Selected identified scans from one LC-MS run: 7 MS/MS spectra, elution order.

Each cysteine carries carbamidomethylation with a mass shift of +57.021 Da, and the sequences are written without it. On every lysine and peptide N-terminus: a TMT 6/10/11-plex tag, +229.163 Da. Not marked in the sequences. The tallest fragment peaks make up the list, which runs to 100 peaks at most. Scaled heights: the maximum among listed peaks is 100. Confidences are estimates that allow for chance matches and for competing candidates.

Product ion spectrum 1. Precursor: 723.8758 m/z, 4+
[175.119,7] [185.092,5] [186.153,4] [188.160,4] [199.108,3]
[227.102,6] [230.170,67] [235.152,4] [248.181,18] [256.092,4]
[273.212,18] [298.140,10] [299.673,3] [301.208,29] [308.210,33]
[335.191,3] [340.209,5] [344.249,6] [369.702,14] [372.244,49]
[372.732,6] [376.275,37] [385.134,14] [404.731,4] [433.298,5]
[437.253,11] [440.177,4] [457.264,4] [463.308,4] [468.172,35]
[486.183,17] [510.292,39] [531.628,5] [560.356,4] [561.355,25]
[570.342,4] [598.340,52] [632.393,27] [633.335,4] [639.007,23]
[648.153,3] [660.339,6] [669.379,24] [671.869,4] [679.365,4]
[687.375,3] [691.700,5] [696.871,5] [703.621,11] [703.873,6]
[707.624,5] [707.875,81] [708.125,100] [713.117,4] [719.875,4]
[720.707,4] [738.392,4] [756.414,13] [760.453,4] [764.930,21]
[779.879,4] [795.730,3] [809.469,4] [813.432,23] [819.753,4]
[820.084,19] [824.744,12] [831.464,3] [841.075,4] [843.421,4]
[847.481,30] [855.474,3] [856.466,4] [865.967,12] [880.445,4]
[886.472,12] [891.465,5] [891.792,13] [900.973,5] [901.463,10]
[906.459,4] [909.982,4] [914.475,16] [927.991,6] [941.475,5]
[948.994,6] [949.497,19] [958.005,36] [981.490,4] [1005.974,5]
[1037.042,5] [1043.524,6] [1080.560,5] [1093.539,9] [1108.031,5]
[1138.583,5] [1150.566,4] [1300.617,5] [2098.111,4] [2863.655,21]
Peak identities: intact tag = 230.170, a1 = 273.212, internal-APE = 298.140, b1 = 301.208, y3-CH4SO²⁺ = 308.210, y3²⁺ = 340.209, a2 = 344.249, b2 = 372.244, y4-CH4SO²⁺ = 372.732, y1 = 376.275, y4²⁺ = 404.731, y11³⁺ = 531.628, a4 = 570.342, b4 = 598.340, y15³⁺ = 660.339, b5 = 669.379, precursor-CH4SO⁴⁺ = 707.875, precursor-CH4SO⁴⁺ isotope = 708.125, b6-H2O = 738.392, b6 = 756.414, b7 = 813.432, y21³⁺ = 841.075, b8 = 914.475, y14²⁺ = 941.475, y15-NH3²⁺ = 981.490, b10-H2O = 1080.560, b12 = 1300.617
Likeliest peptide: AAPEASGTPSSDAVSRLEEEM[+15.9949]RK
Conf.: 99%
Calculated mass: 2891.4700 Da
Precursor error: +1.4 ppm
Explained intensity: 48%
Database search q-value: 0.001
Stretches of unproven order: P3-E4, S10-D12, A13-E19, M21-R22

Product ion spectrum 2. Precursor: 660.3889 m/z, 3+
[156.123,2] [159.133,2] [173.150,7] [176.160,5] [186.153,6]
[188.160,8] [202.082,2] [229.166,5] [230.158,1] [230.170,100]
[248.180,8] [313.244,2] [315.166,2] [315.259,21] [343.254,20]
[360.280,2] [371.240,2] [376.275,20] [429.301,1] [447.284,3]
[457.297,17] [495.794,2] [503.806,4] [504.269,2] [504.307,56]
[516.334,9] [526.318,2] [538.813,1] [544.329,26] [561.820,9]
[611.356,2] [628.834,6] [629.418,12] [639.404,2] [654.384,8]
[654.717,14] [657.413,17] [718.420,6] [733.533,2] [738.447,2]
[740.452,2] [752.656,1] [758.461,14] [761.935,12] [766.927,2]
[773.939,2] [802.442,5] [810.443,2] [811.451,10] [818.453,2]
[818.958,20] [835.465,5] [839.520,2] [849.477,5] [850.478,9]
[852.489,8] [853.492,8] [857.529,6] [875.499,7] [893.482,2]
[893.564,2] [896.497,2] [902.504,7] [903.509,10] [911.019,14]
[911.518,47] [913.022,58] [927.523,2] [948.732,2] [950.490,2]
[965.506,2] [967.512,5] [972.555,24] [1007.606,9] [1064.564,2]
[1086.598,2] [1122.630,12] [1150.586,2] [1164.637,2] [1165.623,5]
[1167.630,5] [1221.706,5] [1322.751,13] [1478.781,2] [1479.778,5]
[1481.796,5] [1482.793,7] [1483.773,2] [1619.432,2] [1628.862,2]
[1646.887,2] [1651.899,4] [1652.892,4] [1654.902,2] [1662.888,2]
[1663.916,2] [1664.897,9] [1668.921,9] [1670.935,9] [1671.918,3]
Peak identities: internal-NS = 202.082, intact tag = 230.170, internal-NSI = 315.166, a1 = 315.259, b1 = 343.254, y1 = 376.275, a2 = 429.301, y3²⁺ = 447.284, b2 = 457.297, y4-NH3²⁺ = 495.794, y4²⁺ = 504.307, a3 = 516.334, b3-H2O = 526.318, b3 = 544.329, y5²⁺ = 561.820, y6²⁺ = 611.356, a4 = 629.418, b4-H2O = 639.404, precursor-H2O³⁺ = 654.384, precursor-NH3³⁺ = 654.717, b4 = 657.413, y8²⁺ = 718.420, y2 = 733.533, b5-H2O = 740.452, b5 = 758.461, y9²⁺ = 761.935, b10²⁺ = 802.442, y10-NH3²⁺ = 810.443, y10²⁺ = 818.958, b6-H2O = 839.520, b6 = 857.529, y3 = 893.564, b7 = 972.555, y4 = 1007.606, b8 = 1086.598, y5 = 1122.630, y6 = 1221.706, y7 = 1322.751
Likeliest peptide: INSITVDNCKK
Conf.: 99%
Calculated mass: 1978.1490 Da
Precursor error: -2.1 ppm
Explained intensity: 57%
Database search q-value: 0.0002
Stretches of unproven order: none

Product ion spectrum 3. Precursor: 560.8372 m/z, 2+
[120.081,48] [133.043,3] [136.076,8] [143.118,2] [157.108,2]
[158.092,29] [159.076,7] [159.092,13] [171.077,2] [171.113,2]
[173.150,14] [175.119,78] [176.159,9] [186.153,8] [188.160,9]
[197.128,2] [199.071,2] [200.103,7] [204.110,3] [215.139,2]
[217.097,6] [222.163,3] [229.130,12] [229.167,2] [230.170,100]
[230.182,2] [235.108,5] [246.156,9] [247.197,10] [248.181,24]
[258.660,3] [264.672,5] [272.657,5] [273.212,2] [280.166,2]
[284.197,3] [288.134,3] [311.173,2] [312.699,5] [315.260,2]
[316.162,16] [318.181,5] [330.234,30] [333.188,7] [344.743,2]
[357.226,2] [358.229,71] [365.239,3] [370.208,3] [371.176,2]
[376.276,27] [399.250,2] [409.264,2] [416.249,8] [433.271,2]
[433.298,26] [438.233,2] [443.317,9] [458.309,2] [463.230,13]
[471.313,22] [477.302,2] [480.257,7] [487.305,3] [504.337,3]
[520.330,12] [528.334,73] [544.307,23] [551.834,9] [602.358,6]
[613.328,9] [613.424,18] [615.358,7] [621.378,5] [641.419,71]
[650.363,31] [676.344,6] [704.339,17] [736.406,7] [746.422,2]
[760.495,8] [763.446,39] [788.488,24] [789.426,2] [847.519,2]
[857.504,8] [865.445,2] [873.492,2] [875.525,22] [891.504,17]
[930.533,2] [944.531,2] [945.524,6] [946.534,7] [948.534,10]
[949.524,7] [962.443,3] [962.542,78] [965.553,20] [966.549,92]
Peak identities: Imm-F = 120.081, internal-IG-CO = 143.118, y1-H2O = 157.108, y1-NH3 = 158.092, internal-SA = 159.076, internal-IG = 171.113, y1 = 175.119, internal-FS-H2O = 217.097, y2-NH3 = 229.130, intact tag = 230.170, internal-FS = 235.108, y2 = 246.156, internal-IGI = 284.197, y3-NH3 = 316.162, internal-GIF = 318.181, a1 = 330.234, y3 = 333.188, b1 = 358.229, a2 = 443.317, y4-NH3 = 463.230, b2 = 471.313, y4 = 480.257, b3 = 528.334, precursor-H2O²⁺ = 551.834, a4 = 613.424, b4 = 641.419, y6 = 650.363, y7-NH3 = 746.422, a5 = 760.495, y7 = 763.446, b5 = 788.488, a6 = 847.519, b6-H2O = 857.504, b6 = 875.525
Likeliest peptide: QIGIFSAR
Conf.: 99%
Calculated mass: 1119.6603 Da
Precursor error: -0.4 ppm
Explained intensity: 57%
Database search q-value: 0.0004
Stretches of unproven order: none

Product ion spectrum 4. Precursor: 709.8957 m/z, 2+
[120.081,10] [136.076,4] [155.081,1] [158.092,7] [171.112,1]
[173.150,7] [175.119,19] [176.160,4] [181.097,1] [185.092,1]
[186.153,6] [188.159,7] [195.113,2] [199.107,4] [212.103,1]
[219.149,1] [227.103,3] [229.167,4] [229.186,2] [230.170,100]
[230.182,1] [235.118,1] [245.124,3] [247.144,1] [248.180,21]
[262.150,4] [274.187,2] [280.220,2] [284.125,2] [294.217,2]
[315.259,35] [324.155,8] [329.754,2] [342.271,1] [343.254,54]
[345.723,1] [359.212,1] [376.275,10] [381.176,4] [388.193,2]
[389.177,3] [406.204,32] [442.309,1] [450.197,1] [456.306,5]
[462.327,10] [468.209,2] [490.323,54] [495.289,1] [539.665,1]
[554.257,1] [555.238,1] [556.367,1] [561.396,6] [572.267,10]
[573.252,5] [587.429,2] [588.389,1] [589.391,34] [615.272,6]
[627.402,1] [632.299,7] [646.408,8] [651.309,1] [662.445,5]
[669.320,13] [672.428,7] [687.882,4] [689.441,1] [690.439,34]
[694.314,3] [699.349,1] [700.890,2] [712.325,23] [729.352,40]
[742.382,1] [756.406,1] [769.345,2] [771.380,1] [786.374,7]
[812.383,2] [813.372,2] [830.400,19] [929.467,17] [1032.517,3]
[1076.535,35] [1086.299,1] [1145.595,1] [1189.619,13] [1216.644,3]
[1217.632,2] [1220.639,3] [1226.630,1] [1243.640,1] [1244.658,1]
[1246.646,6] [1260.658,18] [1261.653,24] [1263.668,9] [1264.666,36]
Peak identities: Imm-F = 120.081, y1-NH3 = 158.092, internal-TP-CO = 171.112, y1 = 175.119, internal-TP-H2O = 181.097, internal-PP = 195.113, internal-TP = 199.107, internal-FV-CO = 219.149, internal-PE = 227.103, intact tag = 230.170, y2-NH3 = 245.124, internal-FV = 247.144, y2 = 262.150, internal-PEG = 284.125, a1 = 315.259, internal-PPE = 324.155, b1 = 343.254, internal-PPEG = 381.176, y4-H2O = 388.193, y4-NH3 = 389.177, y4 = 406.204, a2 = 462.327, internal-PPEGS = 468.209, b2 = 490.323, internal-PPEGSS = 555.238, a3 = 561.396, b3 = 589.391, y6-NH3 = 615.272, y6 = 632.299, a4 = 662.445, b4-H2O = 672.428, b4 = 690.439, precursor-H2O²⁺ = 700.890, y7-NH3 = 712.325, y7 = 729.352, y8-H2O = 812.383, y8-NH3 = 813.372, y8 = 830.400, y9 = 929.467, y10 = 1076.535
Likeliest peptide: LFVTPPEGSSR
Conf.: 99%
Calculated mass: 1417.7768 Da
Precursor error: +0.0 ppm
Explained intensity: 68%
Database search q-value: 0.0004
Stretches of unproven order: P6-E7, G8-S9

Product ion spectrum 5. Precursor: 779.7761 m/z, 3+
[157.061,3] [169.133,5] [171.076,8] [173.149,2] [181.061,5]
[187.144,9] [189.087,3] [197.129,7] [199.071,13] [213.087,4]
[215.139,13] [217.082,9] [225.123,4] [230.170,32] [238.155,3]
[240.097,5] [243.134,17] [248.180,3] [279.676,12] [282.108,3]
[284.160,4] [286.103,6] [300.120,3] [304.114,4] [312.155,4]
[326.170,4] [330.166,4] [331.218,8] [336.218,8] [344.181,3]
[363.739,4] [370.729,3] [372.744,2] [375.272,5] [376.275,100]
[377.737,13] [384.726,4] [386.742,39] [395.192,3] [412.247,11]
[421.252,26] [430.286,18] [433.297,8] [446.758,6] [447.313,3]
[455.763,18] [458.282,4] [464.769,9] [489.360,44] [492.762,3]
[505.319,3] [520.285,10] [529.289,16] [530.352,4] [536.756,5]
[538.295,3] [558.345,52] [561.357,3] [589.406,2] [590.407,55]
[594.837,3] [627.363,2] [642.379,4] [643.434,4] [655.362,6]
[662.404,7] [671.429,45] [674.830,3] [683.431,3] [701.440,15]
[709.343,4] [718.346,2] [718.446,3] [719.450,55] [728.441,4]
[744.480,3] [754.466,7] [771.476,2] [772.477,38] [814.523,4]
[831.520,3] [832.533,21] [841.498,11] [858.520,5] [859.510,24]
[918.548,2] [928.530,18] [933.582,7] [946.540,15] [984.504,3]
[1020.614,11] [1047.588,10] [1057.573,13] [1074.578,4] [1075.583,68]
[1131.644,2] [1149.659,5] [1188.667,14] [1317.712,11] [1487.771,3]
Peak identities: internal-TS-H2O = 171.076, internal-LT-CO = 187.144, internal-TS = 189.087, internal-LT-H2O = 197.129, internal-SE-H2O = 199.071, internal-LT = 215.139, internal-SE = 217.082, internal-EL-H2O = 225.123, intact tag = 230.170, internal-EL = 243.134, internal-SSE-H2O = 286.103, internal-SSE = 304.114, internal-SEL-H2O = 312.155, internal-TLE-H2O = 326.170, internal-SEL = 330.166, b1 = 331.218, internal-TLE = 344.181, y1 = 376.275, b2 = 430.286, y2 = 489.360, a3 = 530.352, b3 = 558.345, y3 = 590.407, a4 = 643.434, b4 = 671.429, y4-H2O = 701.440, y4 = 719.450, a5 = 744.480, b5-H2O = 754.466, b5 = 772.477, y5-H2O = 814.523, y5 = 832.533, b6-H2O = 841.498, b6 = 859.510, a7 = 918.548, b7-H2O = 928.530, y6 = 933.582, b7 = 946.540, y7 = 1020.614, a8 = 1047.588, b8-H2O = 1057.573, b8 = 1075.583, y8-H2O = 1131.644, y8 = 1149.659, b9 = 1188.667, b10 = 1317.712, b12-H2O = 1487.771
Likeliest peptide: TVQLTSSELESTLETLK
Conf.: 99%
Calculated mass: 2336.3092 Da
Precursor error: -1.2 ppm
Explained intensity: 72%
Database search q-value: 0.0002
Stretches of unproven order: none

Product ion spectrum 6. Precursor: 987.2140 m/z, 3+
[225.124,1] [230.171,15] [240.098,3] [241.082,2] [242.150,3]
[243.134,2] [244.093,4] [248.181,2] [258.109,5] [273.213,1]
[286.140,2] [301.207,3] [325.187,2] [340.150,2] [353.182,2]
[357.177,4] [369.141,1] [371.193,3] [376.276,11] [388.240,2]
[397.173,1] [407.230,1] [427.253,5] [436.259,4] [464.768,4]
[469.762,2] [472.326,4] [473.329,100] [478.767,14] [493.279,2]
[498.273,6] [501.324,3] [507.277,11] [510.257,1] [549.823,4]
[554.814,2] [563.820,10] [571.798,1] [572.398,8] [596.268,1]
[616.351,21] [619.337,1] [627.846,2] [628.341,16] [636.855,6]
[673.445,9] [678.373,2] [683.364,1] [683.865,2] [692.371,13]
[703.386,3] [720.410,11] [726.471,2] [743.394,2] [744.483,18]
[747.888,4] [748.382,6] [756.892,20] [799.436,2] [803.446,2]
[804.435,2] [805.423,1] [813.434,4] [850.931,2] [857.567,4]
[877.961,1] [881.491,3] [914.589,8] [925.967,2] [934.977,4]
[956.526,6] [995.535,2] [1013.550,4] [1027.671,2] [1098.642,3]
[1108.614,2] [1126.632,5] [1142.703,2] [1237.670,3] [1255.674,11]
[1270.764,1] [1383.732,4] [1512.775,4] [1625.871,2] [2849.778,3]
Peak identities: internal-LE-H2O = 225.124, intact tag = 230.171, internal-EQ-H2O = 240.098, internal-LQ = 242.150, internal-LE = 243.134, internal-QD = 244.093, internal-EQ = 258.109, a1 = 273.213, internal-DLG = 286.140, b1 = 301.207, internal-LEQ-H2O = 353.182, internal-LQD = 357.177, internal-LEQ = 371.193, y1 = 376.276, b2 = 388.240, y2 = 473.329, b3 = 501.324, y3 = 572.398, b4 = 616.351, y4 = 673.445, b5 = 703.386, y5-H2O = 726.471, y5 = 744.483, y6 = 857.567, y7 = 914.589, b8-CH4SO = 956.526, b9-CH4SO = 1013.550, y8 = 1027.671, b10-CH4SO = 1126.632, y9 = 1142.703, b11-CH4SO = 1255.674, y10 = 1270.764, b12-CH4SO = 1383.732, b13-CH4SO = 1512.775, b14-CH4SO = 1625.871
Likeliest peptide: ASLDSM[+15.9949]LGGLEQELQDLGIATVPK
Conf.: 90%
Calculated mass: 2958.5989 Da
Precursor error: +7.2 ppm
Explained intensity: 58%
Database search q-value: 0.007
Stretches of unproven order: M6-L14

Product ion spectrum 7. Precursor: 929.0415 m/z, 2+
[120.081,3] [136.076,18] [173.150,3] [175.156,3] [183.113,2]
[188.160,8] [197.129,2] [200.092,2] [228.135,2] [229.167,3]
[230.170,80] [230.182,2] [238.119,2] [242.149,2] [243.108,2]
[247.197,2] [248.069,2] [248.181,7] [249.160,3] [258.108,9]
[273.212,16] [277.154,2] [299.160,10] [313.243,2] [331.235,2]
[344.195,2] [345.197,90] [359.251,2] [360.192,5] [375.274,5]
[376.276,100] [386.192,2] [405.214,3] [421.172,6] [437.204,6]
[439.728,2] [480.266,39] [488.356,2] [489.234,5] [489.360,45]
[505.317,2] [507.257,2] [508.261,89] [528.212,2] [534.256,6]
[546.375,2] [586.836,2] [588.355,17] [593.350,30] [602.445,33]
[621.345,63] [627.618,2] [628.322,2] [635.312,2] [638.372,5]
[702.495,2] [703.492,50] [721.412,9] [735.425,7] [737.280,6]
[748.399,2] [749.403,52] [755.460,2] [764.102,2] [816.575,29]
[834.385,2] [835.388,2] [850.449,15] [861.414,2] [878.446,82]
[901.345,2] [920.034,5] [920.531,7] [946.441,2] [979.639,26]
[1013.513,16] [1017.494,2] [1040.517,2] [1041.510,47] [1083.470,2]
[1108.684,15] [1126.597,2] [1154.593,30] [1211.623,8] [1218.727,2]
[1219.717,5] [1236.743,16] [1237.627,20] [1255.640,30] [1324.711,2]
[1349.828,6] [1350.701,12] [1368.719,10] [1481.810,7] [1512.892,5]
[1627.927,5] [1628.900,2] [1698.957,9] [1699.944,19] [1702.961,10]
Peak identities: Imm-Y = 136.076, intact tag = 230.170, internal-IQ = 242.149, internal-YI-CO = 249.160, internal-QE = 258.108, internal-YI = 277.154, b1 = 345.197, y1-NH3 = 359.251, y1 = 376.276, internal-YIQ = 405.214, internal-QEY = 421.172, a2 = 480.266, y2 = 489.360, b2 = 508.261, internal-YIQE = 534.256, a3 = 593.350, y3 = 602.445, b3 = 621.345, y4 = 703.492, a4 = 721.412, b4 = 749.403, y5 = 816.575, a5 = 850.449, b5-NH3 = 861.414, b5 = 878.446, precursor-H2O²⁺ = 920.034, precursor-NH3²⁺ = 920.531, y6 = 979.639, a6 = 1013.513, b6 = 1041.510, y7 = 1108.684, a7 = 1126.597, b7 = 1154.593, y8-H2O = 1218.727, y8-NH3 = 1219.717, y8 = 1236.743, b8-H2O = 1237.627, b8 = 1255.640, y9 = 1349.828, b9 = 1368.719, b10 = 1481.810, y10 = 1512.892
Likeliest peptide: DYIQEYLTLLK
Conf.: 99%
Calculated mass: 1856.0701 Da
Precursor error: -0.9 ppm
Explained intensity: 82%
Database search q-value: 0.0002
Stretches of unproven order: none

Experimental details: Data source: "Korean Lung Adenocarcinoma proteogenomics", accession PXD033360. The sample material stems from Homo sapiens. Recorded for this sample: material: lung tissue; clinical group: never-smoker lung adenocarcinoma without EGFR or ALK alteration; extract: tryptic peptides, high-pH reversed-phase fraction, global proteome; fraction: 17. Digestion was done with trypsin. Acquired on Q Exactive with HCD.